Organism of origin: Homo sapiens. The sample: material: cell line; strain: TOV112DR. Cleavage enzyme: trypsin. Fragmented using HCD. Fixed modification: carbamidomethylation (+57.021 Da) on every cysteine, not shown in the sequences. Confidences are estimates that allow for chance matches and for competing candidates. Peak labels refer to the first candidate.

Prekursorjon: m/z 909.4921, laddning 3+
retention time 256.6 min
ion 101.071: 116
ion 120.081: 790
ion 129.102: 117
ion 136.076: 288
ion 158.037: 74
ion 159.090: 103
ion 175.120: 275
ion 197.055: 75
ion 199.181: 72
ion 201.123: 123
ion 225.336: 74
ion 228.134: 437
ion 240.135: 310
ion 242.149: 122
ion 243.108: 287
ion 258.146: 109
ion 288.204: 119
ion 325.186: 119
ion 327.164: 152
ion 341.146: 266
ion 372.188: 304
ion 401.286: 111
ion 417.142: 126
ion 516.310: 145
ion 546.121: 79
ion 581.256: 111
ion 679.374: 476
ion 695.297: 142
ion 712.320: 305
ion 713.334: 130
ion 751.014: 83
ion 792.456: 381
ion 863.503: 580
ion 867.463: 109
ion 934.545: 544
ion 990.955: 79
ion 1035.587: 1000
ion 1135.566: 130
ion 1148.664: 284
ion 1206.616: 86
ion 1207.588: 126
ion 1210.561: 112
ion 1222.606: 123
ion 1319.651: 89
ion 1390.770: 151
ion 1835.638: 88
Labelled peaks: 175.120 -> y1; 288.204 -> y2; 401.286 -> y3; 516.310 -> y4; 679.374 -> y5; 792.456 -> y6; 863.503 -> y7; 934.545 -> y8; 1035.587 -> y9; 1148.664 -> y10; 1390.770 -> y12; 258.146 -> b3; 372.188 -> b4; 712.320 -> b7; 1135.566 -> b11; 1222.606 -> b12; 240.135 -> b3-H2O; 581.256 -> b6-NH3; 695.297 -> b7-NH3; 201.123 -> int SL; 228.134 -> int LN; 242.149 -> int QL; 243.108 -> int NQ; 325.186 -> int LNP; 341.146 -> int NPE; 101.071 -> imm(Q); 136.076 -> imm(Y)
Top candidate: GSLNPENPVQVSINQLTAAIYDLLR selected as M+1
Match confidence: fairly high
Not ruled out: none close
Modified residues: none
Molecular formula: C120H197N33O39
Theoretical neutral mass: 2724.4446 Da
Neutral mass: 2725.454 Da (M+1 peak)